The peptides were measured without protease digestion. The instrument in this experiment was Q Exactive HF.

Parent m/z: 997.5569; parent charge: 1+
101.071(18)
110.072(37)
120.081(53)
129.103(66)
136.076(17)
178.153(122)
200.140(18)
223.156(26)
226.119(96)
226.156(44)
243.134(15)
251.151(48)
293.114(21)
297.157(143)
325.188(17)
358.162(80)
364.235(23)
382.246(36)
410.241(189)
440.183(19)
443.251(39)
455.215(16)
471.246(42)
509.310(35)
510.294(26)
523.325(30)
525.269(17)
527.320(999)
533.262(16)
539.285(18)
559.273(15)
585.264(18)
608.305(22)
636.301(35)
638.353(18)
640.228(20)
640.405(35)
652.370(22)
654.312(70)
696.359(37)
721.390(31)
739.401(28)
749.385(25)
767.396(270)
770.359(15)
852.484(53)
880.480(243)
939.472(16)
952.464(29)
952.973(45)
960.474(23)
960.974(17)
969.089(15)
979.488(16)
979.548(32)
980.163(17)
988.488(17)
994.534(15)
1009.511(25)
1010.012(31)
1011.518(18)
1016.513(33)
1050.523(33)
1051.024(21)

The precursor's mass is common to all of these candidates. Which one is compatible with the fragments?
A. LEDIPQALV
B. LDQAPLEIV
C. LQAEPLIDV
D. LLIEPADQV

Answer A: LEDIPQALV. Number of matched b and y ions: 8 for A, 4 for B, 3 for C and 1 for D.

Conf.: confident, 99%
Peak assignments: 101.071 imm(Q) | 226.119 PQ internal | 243.134 b2 | 297.157 PQA internal | 358.162 b3 | 410.241 IPQA internal | 443.251 a4 | 455.215 EDIP internal | 471.246 b4 | 510.294 y5-17 | 527.320 y5 | 640.405 y6 | 696.359 b6 | 739.401 a7 | 749.385 b7-18 | 767.396 b7 | 852.484 a8 | 880.480 b8 | 979.548 precursor-18